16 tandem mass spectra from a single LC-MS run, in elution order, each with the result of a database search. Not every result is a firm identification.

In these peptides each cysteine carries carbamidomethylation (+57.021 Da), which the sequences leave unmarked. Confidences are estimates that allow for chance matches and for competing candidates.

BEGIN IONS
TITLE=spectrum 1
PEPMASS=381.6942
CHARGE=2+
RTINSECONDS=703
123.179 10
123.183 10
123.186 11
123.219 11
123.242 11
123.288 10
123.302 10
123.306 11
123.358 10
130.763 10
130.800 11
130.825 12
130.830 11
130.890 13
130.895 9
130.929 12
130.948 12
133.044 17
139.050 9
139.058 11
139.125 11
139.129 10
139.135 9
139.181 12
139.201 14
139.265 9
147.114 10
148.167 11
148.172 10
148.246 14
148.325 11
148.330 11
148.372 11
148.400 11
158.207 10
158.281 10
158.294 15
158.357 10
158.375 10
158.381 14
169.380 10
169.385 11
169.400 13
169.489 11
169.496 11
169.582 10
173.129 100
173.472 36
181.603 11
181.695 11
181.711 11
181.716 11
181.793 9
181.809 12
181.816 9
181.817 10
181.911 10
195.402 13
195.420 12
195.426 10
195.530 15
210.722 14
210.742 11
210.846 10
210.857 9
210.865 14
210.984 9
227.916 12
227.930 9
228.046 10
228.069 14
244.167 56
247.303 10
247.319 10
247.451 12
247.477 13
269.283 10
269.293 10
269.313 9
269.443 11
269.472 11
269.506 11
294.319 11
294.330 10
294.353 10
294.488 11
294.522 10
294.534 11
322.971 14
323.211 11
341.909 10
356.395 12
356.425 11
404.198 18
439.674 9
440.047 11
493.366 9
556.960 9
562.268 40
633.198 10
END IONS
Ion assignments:
- 147.114: y1 +K
- 244.167: y2 +P
- 404.198: y3 +C
- 562.268: y5 +SA
- 173.129: a2
- 133.044: Imm-C(cam)
Peptide matches:
  SLSACPK: 45%
  something else: 55%

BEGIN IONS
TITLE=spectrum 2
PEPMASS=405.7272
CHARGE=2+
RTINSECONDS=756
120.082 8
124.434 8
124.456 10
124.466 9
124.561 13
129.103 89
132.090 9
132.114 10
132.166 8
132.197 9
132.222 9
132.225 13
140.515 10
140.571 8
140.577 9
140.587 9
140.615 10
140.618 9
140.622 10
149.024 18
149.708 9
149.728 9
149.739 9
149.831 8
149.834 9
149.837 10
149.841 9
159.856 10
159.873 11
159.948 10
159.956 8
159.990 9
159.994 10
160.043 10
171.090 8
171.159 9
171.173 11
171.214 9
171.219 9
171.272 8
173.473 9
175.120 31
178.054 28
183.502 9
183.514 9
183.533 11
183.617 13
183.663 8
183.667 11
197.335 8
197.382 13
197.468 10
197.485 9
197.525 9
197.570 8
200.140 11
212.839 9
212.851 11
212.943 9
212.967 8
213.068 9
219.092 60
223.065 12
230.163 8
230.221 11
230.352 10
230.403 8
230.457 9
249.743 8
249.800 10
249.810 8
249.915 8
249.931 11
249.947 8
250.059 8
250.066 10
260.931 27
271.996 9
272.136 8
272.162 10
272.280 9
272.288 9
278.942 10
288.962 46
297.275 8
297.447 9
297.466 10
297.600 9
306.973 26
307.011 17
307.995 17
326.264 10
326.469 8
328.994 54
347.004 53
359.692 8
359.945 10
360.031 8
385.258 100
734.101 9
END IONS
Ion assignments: none made
Peptide matches: unidentified

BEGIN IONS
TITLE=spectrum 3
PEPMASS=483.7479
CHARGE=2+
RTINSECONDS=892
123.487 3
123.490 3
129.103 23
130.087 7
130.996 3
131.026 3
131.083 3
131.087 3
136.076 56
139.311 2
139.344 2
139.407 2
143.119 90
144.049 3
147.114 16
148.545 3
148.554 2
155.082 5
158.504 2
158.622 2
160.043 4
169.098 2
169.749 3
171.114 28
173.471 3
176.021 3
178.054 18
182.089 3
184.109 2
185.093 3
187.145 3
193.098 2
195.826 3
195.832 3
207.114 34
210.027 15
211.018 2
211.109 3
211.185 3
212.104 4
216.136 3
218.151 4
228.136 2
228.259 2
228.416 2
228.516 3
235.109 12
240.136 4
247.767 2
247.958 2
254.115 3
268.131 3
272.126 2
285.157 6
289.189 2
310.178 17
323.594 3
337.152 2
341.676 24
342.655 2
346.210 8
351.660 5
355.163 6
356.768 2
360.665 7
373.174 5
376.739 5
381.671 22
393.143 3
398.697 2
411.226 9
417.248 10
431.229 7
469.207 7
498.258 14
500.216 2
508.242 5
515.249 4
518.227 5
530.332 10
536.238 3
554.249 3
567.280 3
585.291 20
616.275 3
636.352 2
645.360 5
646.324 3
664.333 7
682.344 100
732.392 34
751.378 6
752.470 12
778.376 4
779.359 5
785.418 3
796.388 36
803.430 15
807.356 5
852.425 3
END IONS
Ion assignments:
- 147.114: y1 +K
- 218.151: y2 +A
- 289.189: y3 +A
- 346.210: y4 +G
- 417.248: y5 +A
- 530.332: y6 +I
- 645.360: y7 +D
- 732.392: y8 +S
- 803.430: y9 +A
- 235.109: b2 +YA
- 129.103: y1-H2O
- 130.087: y1-NH3
- 785.418: y9-H2O
- 207.114: a2
- 136.076: Imm-Y
Peptide matches:
  YASDIAGAAK: 99%
Mods: none; Precursor error: -0.6 ppm; From protein: UDP-N-acetylmuramoyl-tripeptide--D-alanyl-D-alanine ligase (murF, A0A6G7GUS6); Species: Kuenenia stuttgartiensis
Looks chimeric with: GLNPSSTYK [z=2] - b2 171.114, b3 285.157, y2 310.178, y3 411.226, y4 498.258, y5 585.291, y6 682.344, y7 796.388

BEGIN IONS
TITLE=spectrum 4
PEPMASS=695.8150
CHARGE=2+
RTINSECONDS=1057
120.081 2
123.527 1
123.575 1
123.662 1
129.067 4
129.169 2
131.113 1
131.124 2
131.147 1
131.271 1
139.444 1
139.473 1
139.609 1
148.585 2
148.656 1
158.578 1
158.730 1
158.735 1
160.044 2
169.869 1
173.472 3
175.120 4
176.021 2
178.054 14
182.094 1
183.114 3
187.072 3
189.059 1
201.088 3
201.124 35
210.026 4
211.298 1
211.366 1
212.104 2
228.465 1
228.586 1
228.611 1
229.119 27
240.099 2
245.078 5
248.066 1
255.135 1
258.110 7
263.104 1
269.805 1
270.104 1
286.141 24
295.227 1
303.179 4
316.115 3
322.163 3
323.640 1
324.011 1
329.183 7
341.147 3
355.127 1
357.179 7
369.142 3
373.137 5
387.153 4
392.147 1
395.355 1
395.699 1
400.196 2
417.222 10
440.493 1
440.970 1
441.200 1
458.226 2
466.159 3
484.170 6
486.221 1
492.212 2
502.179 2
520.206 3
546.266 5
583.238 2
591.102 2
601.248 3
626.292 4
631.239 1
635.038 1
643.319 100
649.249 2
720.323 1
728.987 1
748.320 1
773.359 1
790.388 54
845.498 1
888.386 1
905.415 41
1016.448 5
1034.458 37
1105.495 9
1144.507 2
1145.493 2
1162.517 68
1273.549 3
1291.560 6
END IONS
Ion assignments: none made
Peptide matches: no reliable match

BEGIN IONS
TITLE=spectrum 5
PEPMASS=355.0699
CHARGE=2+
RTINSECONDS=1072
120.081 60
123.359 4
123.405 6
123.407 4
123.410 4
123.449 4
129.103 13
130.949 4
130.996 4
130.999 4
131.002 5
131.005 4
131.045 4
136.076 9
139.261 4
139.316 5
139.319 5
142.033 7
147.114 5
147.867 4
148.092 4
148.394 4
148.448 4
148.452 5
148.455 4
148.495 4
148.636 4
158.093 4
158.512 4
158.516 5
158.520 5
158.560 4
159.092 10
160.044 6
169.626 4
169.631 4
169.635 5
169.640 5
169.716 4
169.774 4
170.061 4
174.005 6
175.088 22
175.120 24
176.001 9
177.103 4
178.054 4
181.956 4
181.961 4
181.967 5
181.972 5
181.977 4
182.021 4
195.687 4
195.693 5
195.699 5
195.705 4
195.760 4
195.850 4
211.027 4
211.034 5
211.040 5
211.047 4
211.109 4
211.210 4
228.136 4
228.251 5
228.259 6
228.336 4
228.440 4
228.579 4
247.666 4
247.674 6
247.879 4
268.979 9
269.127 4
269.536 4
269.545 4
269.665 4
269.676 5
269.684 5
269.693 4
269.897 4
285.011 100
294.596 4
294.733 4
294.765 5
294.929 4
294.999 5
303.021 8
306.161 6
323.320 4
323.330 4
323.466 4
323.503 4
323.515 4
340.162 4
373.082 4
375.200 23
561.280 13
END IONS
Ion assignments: none made
Peptide matches: unassigned

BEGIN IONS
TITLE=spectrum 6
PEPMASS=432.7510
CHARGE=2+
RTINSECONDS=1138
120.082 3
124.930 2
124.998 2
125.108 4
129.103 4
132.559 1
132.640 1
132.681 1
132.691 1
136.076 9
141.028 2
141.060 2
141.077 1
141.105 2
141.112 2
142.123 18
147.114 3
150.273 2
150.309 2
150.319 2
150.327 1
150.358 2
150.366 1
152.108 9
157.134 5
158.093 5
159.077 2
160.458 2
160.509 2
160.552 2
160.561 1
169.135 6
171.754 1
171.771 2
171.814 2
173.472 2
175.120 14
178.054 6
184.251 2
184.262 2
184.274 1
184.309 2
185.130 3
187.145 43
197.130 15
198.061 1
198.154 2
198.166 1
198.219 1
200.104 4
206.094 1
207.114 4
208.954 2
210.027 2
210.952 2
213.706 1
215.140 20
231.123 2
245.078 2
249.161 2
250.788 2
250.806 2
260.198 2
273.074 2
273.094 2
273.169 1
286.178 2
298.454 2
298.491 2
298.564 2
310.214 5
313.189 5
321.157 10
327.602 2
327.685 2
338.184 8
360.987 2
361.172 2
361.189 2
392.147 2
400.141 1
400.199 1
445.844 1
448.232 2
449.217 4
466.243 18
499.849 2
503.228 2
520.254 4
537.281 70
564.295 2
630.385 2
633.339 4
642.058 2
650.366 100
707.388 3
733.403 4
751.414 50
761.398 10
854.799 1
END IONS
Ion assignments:
- 175.120: y1 +R
- 338.184: y2 +Y
- 466.243: y3 +Q
- 537.281: y4 +A
- 650.366: y5 +L
- 751.414: y6 +T
- 215.140: b2 +LT
- 158.093: y1-NH3
- 321.157: y2-NH3
- 448.232: y3-H2O
- 449.217: y3-NH3
- 520.254: y4-NH3
- 633.339: y5-NH3
- 733.403: y6-H2O
- 197.130: b2-H2O
- 310.214: b3-H2O
- 187.145: a2
- 157.134: internal-LA-CO
- 185.130: internal-LA
- 200.104: internal-AQ
- 286.178: internal-TLA
- 313.189: internal-LAQ
- 136.076: Imm-Y
Peptide matches:
  LTLAQYR: 98%
Mods: none; Precursor error: +1.1 ppm; From protein: ATP synthase subunit alpha (atpA, Q1Q3H2); Species: Kuenenia stuttgartiensis

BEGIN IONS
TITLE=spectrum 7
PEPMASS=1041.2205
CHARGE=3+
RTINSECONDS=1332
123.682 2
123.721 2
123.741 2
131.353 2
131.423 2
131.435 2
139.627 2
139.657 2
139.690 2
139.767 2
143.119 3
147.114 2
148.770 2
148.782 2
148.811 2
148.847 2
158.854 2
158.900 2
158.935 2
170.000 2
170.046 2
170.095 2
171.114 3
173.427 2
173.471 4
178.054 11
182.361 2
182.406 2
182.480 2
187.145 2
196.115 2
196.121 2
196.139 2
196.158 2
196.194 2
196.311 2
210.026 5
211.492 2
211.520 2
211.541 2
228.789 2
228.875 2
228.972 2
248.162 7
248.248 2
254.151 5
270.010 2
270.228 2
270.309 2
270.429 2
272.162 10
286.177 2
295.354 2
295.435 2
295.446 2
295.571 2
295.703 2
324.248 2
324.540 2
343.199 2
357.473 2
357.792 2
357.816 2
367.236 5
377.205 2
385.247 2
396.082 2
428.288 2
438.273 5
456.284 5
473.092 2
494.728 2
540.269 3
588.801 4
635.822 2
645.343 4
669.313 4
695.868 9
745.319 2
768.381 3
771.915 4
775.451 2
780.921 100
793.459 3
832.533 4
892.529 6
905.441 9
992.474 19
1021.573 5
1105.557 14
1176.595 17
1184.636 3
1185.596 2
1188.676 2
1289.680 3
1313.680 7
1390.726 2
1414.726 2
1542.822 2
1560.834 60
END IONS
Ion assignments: none made
Peptide matches: no reliable match

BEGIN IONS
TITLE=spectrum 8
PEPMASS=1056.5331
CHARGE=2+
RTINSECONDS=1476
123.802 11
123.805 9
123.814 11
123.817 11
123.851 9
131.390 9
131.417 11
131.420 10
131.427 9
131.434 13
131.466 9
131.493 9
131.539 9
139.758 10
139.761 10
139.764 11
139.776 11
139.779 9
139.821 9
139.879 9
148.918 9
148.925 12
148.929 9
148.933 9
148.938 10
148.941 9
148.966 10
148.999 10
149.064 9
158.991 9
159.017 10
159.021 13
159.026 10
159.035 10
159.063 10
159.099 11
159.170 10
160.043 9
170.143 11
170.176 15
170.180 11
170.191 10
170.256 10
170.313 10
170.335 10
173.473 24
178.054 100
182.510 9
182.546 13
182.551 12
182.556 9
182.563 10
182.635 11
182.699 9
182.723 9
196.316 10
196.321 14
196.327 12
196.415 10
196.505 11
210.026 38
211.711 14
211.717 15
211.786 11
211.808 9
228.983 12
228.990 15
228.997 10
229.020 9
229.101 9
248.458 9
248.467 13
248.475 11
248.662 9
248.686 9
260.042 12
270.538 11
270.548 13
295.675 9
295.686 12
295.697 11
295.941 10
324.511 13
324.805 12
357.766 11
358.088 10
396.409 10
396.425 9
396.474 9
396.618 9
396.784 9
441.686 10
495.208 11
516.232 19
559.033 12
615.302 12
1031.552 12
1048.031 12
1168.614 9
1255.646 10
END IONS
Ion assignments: none made
Peptide matches: no reliable match

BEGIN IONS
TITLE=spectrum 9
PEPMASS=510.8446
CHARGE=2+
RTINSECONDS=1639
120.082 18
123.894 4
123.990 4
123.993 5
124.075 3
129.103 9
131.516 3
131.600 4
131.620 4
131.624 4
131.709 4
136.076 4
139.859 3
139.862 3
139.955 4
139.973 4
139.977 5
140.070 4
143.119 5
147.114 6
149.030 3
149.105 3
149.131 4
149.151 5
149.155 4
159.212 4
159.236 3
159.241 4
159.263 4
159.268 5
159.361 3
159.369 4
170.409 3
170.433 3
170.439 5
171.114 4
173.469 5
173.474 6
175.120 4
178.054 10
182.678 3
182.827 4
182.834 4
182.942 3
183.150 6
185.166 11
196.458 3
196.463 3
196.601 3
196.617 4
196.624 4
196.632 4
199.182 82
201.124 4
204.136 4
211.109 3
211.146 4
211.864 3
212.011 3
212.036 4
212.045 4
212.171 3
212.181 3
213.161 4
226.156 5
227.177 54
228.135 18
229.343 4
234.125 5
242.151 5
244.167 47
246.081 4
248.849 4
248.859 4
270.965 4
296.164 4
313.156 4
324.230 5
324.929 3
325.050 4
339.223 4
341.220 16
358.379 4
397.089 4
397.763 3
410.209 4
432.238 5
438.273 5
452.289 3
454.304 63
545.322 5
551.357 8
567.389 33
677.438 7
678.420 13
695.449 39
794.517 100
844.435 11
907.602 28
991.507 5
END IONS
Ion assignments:
- 147.114: y1 +K
- 244.167: y2 +P
- 794.517: y7
- 397.763: y7^2+
- 907.602: y8 +L
- 454.304: y8^2+
- 227.177: b2 +IL
- 324.230: b3 +P
- 551.357: b5 +LN
- 129.103: y1-H2O
- 226.156: y2-H2O
- 199.182: a2
- 183.150: internal-LP-CO
- 211.146: internal-LP
- 228.135: internal-LN
- 341.220: internal-LNI
- 438.273: internal-LPLN
Peptide matches:
  ILPLNILPK: 60%
  something else: 40%

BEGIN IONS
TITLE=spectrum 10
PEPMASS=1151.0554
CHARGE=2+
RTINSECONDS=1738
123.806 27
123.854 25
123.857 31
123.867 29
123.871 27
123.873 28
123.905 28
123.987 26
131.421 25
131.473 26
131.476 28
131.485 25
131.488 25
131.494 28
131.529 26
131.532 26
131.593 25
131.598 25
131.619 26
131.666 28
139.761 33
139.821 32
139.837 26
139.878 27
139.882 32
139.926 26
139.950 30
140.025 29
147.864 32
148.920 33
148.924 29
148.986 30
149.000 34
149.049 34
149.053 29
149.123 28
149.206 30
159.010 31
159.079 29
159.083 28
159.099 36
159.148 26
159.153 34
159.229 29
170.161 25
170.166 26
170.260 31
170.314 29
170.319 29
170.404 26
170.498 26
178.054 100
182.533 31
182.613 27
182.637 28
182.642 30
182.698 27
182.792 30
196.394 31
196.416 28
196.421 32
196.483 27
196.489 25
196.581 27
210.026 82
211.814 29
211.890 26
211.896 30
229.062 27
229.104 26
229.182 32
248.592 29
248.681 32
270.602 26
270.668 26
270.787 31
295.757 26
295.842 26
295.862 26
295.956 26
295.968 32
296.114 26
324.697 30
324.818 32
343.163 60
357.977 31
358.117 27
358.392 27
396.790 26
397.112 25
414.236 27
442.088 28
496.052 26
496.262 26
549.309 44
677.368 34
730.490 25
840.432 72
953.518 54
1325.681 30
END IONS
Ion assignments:
- 549.309: y5
- 677.368: y6 +Q
- 840.432: y7 +Y
- 953.518: y8 +I
- 1325.681: y12
- 343.163: b3 +IDN
Peptide matches:
  IDNVSGFNEGDTVIYQGMLTK: 90%
Mods: none; Precursor error: -1.4 ppm; From protein: phospholipase D (pld_1, Q1Q2C3); Species: Kuenenia stuttgartiensis

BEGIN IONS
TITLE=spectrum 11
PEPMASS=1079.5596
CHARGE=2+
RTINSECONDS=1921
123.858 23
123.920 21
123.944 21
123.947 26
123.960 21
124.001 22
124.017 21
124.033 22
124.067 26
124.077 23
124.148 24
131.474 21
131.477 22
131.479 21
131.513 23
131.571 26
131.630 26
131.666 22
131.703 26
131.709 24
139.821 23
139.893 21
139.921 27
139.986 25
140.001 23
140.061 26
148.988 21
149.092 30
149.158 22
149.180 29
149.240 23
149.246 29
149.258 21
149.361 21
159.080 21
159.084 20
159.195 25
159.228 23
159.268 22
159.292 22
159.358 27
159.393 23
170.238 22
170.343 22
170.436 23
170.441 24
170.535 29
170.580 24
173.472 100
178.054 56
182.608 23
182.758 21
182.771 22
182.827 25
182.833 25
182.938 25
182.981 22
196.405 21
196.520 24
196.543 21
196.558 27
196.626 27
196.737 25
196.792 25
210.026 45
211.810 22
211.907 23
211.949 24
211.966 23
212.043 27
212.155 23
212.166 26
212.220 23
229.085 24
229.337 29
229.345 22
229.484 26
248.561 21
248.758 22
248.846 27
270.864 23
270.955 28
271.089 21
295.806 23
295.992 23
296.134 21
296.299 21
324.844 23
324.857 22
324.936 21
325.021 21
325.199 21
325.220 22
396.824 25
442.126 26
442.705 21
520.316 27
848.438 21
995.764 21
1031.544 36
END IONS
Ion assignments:
- 520.316: y4
- 1031.544: y9
Peptide matches:
  IVLENCGIIDPDDIAPYIK: 60%
  something else: 40%

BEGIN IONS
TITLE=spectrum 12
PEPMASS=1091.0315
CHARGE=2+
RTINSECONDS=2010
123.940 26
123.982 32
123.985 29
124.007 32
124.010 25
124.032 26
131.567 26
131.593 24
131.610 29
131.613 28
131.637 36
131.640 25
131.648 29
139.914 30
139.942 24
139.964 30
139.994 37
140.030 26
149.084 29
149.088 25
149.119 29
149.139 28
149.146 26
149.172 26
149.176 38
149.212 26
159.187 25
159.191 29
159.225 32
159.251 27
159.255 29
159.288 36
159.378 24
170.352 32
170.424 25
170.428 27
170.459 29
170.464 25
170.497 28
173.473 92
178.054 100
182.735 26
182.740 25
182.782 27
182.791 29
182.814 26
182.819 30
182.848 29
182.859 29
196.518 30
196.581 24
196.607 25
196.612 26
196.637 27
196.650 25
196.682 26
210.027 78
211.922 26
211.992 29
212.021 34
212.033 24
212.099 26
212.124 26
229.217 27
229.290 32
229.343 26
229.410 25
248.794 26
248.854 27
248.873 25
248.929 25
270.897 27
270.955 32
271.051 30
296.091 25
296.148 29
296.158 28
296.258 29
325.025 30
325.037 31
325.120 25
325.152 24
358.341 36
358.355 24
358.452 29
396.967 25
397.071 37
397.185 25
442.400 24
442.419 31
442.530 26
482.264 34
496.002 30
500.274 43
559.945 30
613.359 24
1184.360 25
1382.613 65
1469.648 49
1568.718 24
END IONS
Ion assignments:
- 1382.613: y12
- 1469.648: y13 +S
- 1568.718: y14 +V
- 500.274: b5
- 613.359: b6 +I
- 482.264: b5-H2O
Peptide matches:
  EVSLAIVSPGNLDDMMQFSK: 60%
  something else: 40%

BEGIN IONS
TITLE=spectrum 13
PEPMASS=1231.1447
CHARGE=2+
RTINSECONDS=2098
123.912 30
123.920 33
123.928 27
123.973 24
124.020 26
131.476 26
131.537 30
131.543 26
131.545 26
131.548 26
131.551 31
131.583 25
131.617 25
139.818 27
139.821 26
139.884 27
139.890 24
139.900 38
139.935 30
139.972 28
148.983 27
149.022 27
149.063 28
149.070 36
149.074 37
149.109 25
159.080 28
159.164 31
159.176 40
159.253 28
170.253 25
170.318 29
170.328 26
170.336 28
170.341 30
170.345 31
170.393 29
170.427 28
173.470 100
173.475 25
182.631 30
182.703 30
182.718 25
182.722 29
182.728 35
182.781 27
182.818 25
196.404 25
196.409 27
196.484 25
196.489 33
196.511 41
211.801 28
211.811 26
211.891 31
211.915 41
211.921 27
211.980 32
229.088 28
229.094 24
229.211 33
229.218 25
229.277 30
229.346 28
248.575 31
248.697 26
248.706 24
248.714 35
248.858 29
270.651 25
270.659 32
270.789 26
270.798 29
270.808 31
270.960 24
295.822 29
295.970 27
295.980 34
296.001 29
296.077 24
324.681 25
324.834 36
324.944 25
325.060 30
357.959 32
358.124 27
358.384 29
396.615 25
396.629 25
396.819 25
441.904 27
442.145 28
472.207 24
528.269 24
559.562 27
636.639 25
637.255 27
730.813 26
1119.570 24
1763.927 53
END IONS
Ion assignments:
- 1119.570: y10
- 1763.927: y16
- 528.269: b5
Peptide matches:
  IIDADVAPALSYINLSELSSVDR: 50%
  something else: 50%

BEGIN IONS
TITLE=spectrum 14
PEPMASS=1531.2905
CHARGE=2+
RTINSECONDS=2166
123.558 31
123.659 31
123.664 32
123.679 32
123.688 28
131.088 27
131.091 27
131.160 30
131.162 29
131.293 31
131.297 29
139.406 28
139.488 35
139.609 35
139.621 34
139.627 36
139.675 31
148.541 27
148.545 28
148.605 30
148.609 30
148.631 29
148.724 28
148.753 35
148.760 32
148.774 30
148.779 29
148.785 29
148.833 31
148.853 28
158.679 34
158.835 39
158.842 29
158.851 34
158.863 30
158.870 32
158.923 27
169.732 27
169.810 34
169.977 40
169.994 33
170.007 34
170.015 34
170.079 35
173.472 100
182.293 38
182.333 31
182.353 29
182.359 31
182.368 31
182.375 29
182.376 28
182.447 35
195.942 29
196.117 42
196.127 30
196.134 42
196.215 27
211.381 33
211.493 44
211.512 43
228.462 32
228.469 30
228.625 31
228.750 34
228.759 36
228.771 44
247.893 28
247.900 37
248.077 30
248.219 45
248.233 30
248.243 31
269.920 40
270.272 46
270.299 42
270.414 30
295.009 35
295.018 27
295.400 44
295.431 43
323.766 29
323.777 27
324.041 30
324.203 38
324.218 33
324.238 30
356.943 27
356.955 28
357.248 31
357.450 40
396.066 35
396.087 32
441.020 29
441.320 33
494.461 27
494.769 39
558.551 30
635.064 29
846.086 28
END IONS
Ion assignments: none made
Peptide matches: unassigned

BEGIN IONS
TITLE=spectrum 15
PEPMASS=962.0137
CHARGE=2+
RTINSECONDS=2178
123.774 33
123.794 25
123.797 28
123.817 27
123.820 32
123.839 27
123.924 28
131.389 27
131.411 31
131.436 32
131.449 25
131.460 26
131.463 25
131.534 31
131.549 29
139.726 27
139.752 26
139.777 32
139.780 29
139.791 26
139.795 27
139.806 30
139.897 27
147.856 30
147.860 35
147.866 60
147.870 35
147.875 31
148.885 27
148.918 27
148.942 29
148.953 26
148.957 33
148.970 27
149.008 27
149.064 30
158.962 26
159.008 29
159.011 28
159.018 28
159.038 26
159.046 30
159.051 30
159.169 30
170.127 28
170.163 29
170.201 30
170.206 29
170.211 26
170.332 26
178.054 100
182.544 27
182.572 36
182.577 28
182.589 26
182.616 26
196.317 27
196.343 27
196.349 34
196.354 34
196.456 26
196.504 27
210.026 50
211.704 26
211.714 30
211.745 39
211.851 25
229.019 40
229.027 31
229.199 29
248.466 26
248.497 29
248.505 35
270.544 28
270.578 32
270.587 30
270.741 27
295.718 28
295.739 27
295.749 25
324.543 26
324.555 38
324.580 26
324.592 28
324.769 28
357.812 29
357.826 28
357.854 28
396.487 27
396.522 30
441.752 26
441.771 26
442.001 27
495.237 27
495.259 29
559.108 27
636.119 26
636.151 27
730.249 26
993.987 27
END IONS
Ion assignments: none made
Peptide matches: unassigned

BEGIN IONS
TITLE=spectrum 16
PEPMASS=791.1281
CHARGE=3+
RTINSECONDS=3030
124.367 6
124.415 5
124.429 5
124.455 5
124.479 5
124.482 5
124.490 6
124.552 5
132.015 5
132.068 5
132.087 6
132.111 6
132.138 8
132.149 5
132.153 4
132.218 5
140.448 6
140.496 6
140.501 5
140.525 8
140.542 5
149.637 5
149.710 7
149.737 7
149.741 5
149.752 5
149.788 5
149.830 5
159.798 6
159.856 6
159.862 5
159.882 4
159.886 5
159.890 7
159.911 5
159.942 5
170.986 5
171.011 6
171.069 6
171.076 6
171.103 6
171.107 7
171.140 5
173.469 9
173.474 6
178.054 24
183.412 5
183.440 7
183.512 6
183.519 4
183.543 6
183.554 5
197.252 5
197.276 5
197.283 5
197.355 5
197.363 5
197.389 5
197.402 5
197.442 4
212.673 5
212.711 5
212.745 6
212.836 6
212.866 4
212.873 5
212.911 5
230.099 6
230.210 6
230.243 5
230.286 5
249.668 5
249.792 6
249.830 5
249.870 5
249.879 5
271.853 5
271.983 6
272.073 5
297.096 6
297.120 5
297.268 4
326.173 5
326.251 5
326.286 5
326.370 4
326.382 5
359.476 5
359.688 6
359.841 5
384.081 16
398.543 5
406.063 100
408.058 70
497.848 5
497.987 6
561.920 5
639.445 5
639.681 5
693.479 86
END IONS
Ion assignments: none made
Peptide matches: unassigned

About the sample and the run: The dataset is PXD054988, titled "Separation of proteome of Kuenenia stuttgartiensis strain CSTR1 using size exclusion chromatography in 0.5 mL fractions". The specimen is from Candidatus Kuenenia stuttgartensis. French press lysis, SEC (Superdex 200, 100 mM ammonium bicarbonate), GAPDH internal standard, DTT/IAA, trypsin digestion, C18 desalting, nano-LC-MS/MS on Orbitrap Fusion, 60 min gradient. The sample: run type: fraction series; strain: CSTR1; material: cell extract; extract: size exclusion fraction F18 (0.5 mL); fraction: F18. The proteins had been digested by trypsin. The fragmentation method was HCD, and the measurements were made on Orbitrap Fusion.